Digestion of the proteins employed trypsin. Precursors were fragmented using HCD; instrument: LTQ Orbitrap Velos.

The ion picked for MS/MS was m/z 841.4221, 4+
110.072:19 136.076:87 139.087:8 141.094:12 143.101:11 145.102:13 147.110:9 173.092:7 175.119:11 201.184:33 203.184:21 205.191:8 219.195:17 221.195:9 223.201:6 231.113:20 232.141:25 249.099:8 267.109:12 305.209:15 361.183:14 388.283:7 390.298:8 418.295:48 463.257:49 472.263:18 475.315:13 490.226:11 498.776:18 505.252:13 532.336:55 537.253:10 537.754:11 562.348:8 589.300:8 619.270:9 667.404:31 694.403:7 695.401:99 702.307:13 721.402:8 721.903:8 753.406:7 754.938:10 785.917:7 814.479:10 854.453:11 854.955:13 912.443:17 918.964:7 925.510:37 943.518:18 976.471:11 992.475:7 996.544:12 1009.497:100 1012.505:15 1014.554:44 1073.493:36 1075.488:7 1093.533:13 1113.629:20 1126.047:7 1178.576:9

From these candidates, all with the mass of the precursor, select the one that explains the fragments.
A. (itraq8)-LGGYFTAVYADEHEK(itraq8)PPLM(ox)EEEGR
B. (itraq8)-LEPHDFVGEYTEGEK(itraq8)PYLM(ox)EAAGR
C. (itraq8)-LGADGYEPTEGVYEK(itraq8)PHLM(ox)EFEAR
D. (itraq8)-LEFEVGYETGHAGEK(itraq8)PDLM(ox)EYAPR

Answer A: (itraq8)-LGGYFTAVYADEHEK(itraq8)PPLM(ox)EEEGR.

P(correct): 0.99
Ions assigned:
Imm-H	110.07
Imm-Y	136.08
internal-TA	173.09
y1	175.12
y2	232.14
internal-EH-H2O	249.10
internal-EH	267.11
whole tag	305.21
y3	361.18
a1	390.30
b1	418.30
b2	475.32
y4	490.23
y9-CH4SO++	505.25
b3	532.34
y9++	537.25
y9++ M+1	537.75
internal-EK(itraq8)	562.35
y5	619.27
a4	667.40
b4	695.40
y6-CH4SO	702.31
y10-CH4SO++	721.40
y10-CH4SO++ M+1	721.90
y10++	753.41
y8-CH4SO	912.44
b6-H2O	925.51
b6	943.52
b7-H2O	996.54
y9-CH4SO	1009.50
b7	1014.55
y9	1073.49
b8	1113.63